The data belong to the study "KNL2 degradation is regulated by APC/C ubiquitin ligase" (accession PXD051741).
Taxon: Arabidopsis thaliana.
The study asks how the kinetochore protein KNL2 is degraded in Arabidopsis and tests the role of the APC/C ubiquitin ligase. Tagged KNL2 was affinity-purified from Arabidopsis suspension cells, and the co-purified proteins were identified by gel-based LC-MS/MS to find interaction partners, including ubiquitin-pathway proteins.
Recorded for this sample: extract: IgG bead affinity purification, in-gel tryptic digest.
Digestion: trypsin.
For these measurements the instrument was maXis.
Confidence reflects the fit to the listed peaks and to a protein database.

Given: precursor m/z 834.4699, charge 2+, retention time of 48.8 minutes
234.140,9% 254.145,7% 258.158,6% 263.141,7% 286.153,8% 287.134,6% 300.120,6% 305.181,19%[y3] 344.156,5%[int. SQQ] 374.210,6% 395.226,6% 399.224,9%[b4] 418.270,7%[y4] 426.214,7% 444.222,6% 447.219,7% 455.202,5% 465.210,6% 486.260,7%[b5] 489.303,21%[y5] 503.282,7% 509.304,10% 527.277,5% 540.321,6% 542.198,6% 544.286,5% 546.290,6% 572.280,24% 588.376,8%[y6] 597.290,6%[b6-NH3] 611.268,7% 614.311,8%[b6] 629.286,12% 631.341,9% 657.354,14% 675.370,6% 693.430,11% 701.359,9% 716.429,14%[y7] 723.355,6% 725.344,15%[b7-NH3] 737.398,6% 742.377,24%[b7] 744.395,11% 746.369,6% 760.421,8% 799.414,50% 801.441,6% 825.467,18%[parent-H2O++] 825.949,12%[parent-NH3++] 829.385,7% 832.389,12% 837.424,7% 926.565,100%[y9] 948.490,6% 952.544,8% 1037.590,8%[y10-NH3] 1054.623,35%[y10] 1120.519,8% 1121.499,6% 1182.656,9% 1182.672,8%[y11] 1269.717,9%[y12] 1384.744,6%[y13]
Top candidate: LGLDSQQPIQVAIASK, 99%
Intensity explained: 47%
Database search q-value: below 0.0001